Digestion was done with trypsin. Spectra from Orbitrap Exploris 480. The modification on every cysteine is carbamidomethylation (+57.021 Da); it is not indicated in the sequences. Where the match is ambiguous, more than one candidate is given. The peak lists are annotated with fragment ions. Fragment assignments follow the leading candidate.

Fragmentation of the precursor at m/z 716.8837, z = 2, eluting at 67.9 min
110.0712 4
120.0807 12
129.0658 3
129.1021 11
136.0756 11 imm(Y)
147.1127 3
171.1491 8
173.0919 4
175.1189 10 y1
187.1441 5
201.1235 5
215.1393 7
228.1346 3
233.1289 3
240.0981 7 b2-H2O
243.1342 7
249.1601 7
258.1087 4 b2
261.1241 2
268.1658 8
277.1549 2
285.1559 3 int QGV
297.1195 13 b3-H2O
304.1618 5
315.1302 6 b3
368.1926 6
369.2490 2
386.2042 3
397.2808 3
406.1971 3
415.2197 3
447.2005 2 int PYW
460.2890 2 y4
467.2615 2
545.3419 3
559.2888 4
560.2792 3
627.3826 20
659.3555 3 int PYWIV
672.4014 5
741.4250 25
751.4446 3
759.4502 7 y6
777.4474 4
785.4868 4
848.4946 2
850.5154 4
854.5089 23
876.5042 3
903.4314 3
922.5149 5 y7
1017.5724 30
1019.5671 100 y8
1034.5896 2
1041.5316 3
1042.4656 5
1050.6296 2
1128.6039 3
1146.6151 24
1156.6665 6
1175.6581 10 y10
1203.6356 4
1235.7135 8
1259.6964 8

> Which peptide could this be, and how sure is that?
1. EQGVPYWIVSVR	confident, 99%

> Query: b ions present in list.
b2 and b3.

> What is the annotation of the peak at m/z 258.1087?
That's b2 at m/z 258.1087, in other words the first 2 residues (EQ), charge 1+.

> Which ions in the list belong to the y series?
y1, y4, y6, y7, y8 and y10.